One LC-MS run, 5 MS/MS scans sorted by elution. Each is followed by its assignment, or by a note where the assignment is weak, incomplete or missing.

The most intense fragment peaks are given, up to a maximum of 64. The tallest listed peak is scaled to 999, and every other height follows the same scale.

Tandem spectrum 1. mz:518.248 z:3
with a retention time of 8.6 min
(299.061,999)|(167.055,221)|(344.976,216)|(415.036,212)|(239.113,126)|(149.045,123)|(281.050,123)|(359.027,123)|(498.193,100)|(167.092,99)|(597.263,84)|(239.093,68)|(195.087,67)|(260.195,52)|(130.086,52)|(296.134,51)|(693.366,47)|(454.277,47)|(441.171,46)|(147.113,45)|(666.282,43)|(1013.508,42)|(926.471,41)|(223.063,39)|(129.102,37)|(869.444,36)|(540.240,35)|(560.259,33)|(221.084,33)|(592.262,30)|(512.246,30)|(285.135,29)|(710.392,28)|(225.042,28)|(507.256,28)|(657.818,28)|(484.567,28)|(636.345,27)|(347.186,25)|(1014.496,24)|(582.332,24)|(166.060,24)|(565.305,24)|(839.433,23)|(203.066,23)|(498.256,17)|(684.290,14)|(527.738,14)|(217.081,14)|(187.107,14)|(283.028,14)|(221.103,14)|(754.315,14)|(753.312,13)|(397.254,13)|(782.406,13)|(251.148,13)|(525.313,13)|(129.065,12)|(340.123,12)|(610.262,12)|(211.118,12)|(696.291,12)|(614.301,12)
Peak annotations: 147.113: y1 +K, 260.195: y2 +L, 454.277: y3 +H[+57.0215], 582.332: y4 +Q, 710.392: y5 +Q, 839.433: y6 +E, 926.471: y7 +S, 1013.508: y8 +S, 507.256: y8++, 614.301: y10++ +DV, 657.818: y11++ +S, 484.567: y12+++ +H, 239.113: b2 +TH, 441.171: b4 +SD, 540.240: b5 +V, 129.102: y1-H2O, 130.086: y1-NH3, 565.305: y4-NH3, 693.366: y5-NH3, 347.186: y5-NH3++, 498.256: y8-H2O++, 221.103: b2-H2O, 696.291: b7-H2O, 211.118: a2, 512.246: p-H2O+++, 340.123: internal HSD
First choice: THSDVSSEQQH[+57.0215]LK - moderate, 75%

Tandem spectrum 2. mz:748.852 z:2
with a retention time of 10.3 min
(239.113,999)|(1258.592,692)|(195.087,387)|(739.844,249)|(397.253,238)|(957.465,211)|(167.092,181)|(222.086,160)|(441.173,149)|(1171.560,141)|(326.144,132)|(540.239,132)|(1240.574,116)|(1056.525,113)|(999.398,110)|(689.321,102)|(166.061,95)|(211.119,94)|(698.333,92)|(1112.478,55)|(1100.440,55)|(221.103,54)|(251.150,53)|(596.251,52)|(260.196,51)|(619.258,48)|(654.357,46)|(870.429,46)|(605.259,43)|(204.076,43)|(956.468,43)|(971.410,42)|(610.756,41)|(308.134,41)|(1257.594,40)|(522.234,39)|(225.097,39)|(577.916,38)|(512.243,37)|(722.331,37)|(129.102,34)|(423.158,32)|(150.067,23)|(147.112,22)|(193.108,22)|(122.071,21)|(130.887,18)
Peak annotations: 147.112: y1 +K, 260.196: y2 +L, 397.253: y3 +H, 654.357: y5 +QQ[+0.9840], 870.429: y7 +SE, 957.465: y8 +S, 1056.525: y9 +V, 1171.560: y10 +D, 1258.592: y11 +S, 698.333: y12++ +H, 239.113: b2 +TH, 326.144: b3 +S, 441.173: b4 +D, 540.239: b5 +V, 971.410: b9, 1100.440: b10 +Q[+0.9840], 619.258: b11++ +H, 129.102: y1-H2O, 1240.574: y11-H2O, 689.321: y12-H2O++, 221.103: b2-H2O, 308.134: b3-H2O, 423.158: b4-H2O, 522.234: b5-H2O, 211.119: a2, 512.243: a5, 739.844: p-H2O++, 225.097: internal HS, 251.150: internal HL
First choice: THSDVSSEQQ[+0.9840]HLK - moderate, 80%; alternatively THSDVSSEQ[+0.9840]QHLK - very low, 15%

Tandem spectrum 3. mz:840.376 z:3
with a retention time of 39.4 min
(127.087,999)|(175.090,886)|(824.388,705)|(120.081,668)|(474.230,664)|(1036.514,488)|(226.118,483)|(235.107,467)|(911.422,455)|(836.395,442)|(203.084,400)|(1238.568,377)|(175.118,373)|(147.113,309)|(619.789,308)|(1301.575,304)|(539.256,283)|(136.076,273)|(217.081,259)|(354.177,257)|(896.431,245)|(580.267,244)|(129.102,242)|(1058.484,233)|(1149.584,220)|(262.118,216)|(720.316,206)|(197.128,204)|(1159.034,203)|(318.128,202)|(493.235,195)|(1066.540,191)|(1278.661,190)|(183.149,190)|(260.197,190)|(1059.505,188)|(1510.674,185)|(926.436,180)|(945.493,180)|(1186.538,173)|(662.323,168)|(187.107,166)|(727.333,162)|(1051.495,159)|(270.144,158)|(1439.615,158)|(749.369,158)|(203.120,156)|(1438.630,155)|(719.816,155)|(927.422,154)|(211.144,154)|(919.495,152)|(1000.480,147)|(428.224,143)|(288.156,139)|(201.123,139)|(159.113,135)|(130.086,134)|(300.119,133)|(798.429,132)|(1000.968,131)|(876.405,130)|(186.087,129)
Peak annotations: 175.118: y1 +R, 493.235: y5, 580.267: y6 +S, 727.333: y7 +F, 824.388: y8 +P, 911.422: y9 +S, 1058.484: y10 +F, 1186.538: y11 +Q, 1301.575: y12 +D, 1438.630: y13 +H, 719.816: y13++, 876.405: y16++ +LQ[+0.9840]A, 1159.034: y21++, 203.084: b2 +AM, 175.090: a2, 300.119: internal TDT-H2O, 318.128: internal TDT, 120.081: Imm-F, 720.316: y13++ isotope
First choice: AMTDTFTLQ[+0.9840]AHDQFSPFSSSSGR - low, 60%; alternatively AMTDTFTLQAHDQFSPFSSSSGR selected as M+1 - very low, 20%

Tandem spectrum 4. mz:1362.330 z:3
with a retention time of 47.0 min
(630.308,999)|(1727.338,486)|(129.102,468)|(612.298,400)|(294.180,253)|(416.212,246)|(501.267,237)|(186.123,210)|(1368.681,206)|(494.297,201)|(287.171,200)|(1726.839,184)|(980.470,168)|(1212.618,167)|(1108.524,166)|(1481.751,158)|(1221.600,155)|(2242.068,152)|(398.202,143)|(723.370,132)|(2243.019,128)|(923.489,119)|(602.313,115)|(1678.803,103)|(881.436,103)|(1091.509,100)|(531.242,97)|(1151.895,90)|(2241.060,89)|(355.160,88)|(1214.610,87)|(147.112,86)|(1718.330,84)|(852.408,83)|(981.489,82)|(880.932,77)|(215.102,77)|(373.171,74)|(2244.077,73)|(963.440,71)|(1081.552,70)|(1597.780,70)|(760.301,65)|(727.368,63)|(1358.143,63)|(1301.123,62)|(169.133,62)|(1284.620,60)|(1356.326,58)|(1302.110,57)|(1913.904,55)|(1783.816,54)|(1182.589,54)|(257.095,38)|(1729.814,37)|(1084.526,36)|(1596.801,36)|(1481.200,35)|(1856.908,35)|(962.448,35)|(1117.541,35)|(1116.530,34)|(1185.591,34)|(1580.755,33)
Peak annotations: 147.112: y1 +K, 294.180: y2 +F, 494.297: y4 +SI, 723.370: y6 +ND, 852.408: y7 +E, 980.470: y8 +Q, 1108.524: y9 +Q, 1221.600: y10 +I, 1368.681: y11 +F, 1481.751: y12 +I, 1596.801: y13 +D, 2241.060: y18, 1580.755: y27++, 1678.803: y29++ +PV, 1727.338: y30++ +P, 215.102: b2 +VD, 373.171: b4 +TG, 501.267: b5 +K, 630.308: b6 +E, 727.368: b7 +P, 923.489: b9 +PV, 1081.552: b11 +GT, 1182.589: b12 +T, 1358.143: b25++, 129.102: y1-H2O, 962.448: y8-H2O, 963.440: y8-NH3, 1091.509: y9-NH3, 602.313: y10-H2O++, 1718.330: y30-H2O++, 355.160: b4-H2O, 612.298: b6-H2O, 186.123: internal GK, 287.171: internal TGK, 416.212: internal TGKE, 760.301: internal PMTWED, 2242.068: y18 isotope
First choice: VDTGKEPPVGTTTSTQN[+0.9840]KPMTWEDIFIQQENDSIFK selected as M+2 - low, 60%; alternatively VDTGKEPPVGTTTSTQ[+0.9840]NKPMTWEDIFIQQENDSIFK selected as M+2 - very low, 15%; alternatively VDTGKEPPVGTTTSTQNKPMTWEDIFIQQENDSIFK selected as M+3 - very low, 10%

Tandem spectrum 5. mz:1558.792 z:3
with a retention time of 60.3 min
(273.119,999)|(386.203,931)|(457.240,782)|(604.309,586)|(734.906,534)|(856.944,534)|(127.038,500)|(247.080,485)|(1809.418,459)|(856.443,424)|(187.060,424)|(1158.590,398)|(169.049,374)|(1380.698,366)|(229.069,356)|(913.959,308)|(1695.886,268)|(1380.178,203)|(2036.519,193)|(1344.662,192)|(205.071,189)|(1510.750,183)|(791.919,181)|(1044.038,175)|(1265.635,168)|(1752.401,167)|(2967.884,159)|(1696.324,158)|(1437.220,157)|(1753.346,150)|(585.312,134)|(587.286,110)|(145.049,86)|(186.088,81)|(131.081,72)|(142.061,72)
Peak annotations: 585.312: y5, 734.906: y12++, 791.919: y13++ +N, 856.443: y14++ +E, 913.959: y15++ +D, 1044.038: y17++ +FI, 1158.590: y19++ +TQ, 1265.635: y21++ +VD, 1344.662: y23++ +GT, 1380.178: y24++ +A, 273.119: b2 +[+57.0215]-TN, 386.203: b3 +I, 457.240: b4 +A, 604.309: b5 +F, 587.286: b5-NH3, 1510.750: b13-NH3, 2036.519: b35-H2O++, 131.081: a1, 856.944: y14++ isotope
First choice: [+57.0215]-TNIAFLQNVLNNQQFLAGTVDTQFIDENPELFQLRPAQNR - low, 40%

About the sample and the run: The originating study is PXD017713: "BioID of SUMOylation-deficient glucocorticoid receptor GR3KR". Source species: Homo sapiens. The sample: strain: Flp-In 293 T-REx; material: cells; genotype: BirA*-GR3KR SUMOylation-deficient glucocorticoid receptor (K277,293,703R), tetracycline-inducible; treatment: dexamethasone; time: 6 h; extract: Strep-Tactin biotin pull-down. Proteolysis: trypsin. Data were collected with HCD fragmentation on LTQ Orbitrap Elite.